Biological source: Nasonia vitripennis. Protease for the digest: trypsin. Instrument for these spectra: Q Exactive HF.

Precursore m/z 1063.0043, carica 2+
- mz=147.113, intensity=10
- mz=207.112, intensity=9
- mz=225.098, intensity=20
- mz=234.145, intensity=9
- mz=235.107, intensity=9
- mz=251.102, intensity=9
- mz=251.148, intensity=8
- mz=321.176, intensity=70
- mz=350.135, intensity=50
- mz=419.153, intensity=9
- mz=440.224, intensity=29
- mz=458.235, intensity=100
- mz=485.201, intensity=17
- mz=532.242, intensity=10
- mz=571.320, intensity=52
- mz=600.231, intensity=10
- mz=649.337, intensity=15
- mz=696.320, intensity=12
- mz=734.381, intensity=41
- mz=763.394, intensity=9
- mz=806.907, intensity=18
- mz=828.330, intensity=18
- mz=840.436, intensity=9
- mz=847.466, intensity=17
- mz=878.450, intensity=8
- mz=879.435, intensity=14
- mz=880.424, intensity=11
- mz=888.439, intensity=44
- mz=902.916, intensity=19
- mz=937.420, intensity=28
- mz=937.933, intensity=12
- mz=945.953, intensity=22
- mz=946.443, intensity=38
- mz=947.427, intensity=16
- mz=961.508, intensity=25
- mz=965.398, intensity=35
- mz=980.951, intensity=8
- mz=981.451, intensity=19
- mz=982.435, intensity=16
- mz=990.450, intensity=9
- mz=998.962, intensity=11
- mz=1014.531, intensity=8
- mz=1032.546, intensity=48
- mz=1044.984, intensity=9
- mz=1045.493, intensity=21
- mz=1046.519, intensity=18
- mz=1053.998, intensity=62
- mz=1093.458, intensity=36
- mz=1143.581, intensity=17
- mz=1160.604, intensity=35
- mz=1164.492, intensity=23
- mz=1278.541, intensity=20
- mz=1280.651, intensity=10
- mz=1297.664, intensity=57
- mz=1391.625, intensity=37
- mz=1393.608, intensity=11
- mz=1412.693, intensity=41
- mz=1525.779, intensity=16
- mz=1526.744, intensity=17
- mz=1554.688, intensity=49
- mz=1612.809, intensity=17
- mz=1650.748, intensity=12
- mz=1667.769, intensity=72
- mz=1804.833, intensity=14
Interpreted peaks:
ion	m/z
y1	147.113
y2	234.145
y3	321.176
y4	458.235
y5	571.320
y6	734.381
y7	847.466
y8	961.508
y9	1032.546
y10	1160.604
y11	1297.664
y11²⁺	649.337
y12	1412.693
y13	1525.779
y13²⁺	763.394
y14	1612.809
y14²⁺	806.907
y15²⁺	888.439
y16²⁺	945.953
b2	235.107
b3	350.135
b5	600.231
b8	965.398
b9	1093.458
b10	1164.492
b11	1278.541
b12	1391.625
b12²⁺	696.320
b13	1554.688
b14	1667.769
b15	1804.833
b15²⁺	902.916
b16²⁺	946.443
y4-H2O	440.224
y9-H2O	1014.531
y10-NH3	1143.581
y11-NH3	1280.651
y15-H2O²⁺	879.435
b14-NH3	1650.748
b16-H2O²⁺	937.420
b17-H2O²⁺	980.951
a2	207.112
parent-H2O²⁺	1053.998
internal HS	225.098
internal YS	251.102
b17-H2O²⁺ iso1	981.451
Peptide matches:
- YADYSLDHQANLYLHSSK (99%)
PTMs: none
Formula: C95H137N25O31
Calculated mass: 2123.9912 Da
Precursor error: +1.3 ppm
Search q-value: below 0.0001
Taxon: Nasonia vitripennis
Observed mass: 2123.994 Da